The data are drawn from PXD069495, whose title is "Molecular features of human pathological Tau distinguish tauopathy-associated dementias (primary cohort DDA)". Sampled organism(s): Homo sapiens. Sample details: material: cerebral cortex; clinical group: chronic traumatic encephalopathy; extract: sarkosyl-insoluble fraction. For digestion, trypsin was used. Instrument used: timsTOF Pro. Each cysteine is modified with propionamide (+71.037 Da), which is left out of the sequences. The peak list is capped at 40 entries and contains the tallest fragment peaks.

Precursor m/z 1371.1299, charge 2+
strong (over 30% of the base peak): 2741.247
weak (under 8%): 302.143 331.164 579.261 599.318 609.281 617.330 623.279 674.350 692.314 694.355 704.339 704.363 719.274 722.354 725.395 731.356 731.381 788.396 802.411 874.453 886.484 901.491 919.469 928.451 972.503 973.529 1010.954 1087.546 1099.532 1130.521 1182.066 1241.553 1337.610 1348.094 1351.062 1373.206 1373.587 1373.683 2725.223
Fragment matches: 617.330 y5, 674.350 y6 +G, 731.356 y7 +G, 802.411 y8 +A, 972.503 y10 +VA, 623.279 b5, 722.354 b6 +V, 599.318 y5-H2O, 704.339 b6-H2O, 694.355 a6, 2741.247 parent
First choice: FICTSVPVDADM(+15.99)CAASVAAGGAEELR - 90%
PTMs: oxidation on M12 | Theoretical neutral mass: 2740.2506 Da | Error: -2.0 ppm | Cleavages seen: 7 of 25 | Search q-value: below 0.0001 | From protein: Neuronal pentraxin-1 (NPTX1, Q15818)